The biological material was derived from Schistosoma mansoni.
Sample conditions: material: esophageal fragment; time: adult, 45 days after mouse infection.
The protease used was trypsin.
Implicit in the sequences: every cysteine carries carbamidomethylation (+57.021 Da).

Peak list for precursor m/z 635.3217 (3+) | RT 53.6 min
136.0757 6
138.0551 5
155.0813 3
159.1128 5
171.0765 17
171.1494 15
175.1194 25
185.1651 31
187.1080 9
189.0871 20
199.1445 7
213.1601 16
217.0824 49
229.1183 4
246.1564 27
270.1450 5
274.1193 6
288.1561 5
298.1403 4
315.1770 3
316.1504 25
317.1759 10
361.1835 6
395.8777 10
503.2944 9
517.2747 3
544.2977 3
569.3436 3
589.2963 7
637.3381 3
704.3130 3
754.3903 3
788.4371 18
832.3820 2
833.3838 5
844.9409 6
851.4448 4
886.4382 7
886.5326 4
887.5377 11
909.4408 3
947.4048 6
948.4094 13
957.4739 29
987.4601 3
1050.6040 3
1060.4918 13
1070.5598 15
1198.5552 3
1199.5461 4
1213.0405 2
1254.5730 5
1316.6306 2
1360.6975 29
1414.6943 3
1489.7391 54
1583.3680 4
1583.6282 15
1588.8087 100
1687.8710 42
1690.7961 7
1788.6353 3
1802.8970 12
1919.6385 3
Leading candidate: TDVVESWIADRETQVR (confident)
Theoretical neutral mass: 1902.9436 Da
Bond coverage: 10 of 15
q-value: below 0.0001
Species: Schistosoma mansoni
Precursor neutral mass: 1902.943 Da
Order taken from the database: I8-D10, R11-E12, T13-V15
Peak assignments: 1588.8087 [y13]; 1489.7391 [y12]; 217.0824 [b2]; 1687.8710 [y14]; 1360.6975 [y11]; 957.4739 [y8-NH3]; 175.1194 [y1]; 316.1504 [b3]; 189.0871 [a2]; 788.4371 [y6]; 1070.5598 [y9-NH3]; 171.1494 [VV-CO internal]; 1802.8970 [y15]; 503.2944 [y4]; 199.1445 [VV internal]; 886.4382 [y7-NH3]; 274.1193 [SW internal]; 288.1561 [a3]; 229.1183 [VE internal]; 298.1403 [b3-H2O]; 544.2977 [y9^2]; 637.3381 [y10^2]